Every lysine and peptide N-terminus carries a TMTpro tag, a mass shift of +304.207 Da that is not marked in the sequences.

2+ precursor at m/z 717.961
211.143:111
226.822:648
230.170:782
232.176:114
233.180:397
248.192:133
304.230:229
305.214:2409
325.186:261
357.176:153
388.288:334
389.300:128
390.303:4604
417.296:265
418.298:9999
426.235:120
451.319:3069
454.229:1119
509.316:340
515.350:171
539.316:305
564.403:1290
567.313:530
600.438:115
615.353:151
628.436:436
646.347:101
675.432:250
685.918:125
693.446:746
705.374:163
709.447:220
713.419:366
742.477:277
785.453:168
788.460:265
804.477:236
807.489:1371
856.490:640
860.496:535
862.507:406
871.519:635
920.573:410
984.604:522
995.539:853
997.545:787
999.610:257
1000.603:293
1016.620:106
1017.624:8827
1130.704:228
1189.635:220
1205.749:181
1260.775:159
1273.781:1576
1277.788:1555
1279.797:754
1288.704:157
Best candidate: IPLNEIK
Reliability: low
Could also be: LPLNELK - low
Marked peaks (best match): 418.30 = b1+, 1017.62 = y6+, 390.30 = a1+, 451.32 = y1+, 305.21 = tag ion, 807.49 = y4+, 564.40 = y2+, 454.23 = int PLNE, 693.45 = y3+, 871.52 = b5+, 567.31 = int PLNEI, 984.60 = b6+, 628.44 = b3+, 920.57 = y5+, 509.32 = y6++, 1000.60 = y6-NH3+, 742.48 = b4+, 325.19 = int PLN, 999.61 = y6-H2O+, 675.43 = y3-H2O+, 709.45 = precursor-NH3++, 515.35 = b2+, 357.18 = int LNE, 600.44 = a3+, 211.14 = int PL

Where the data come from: The sample was obtained from Bdellovibrio bacteriovorus HD100. Sample conditions: strain: HD100 and K-12 MG1655; material: cell pellet; genotype: wild type; medium: Ca/HEPES buffer. Cleaved with trypsin. Instrument for these spectra: Orbitrap Fusion Lumos.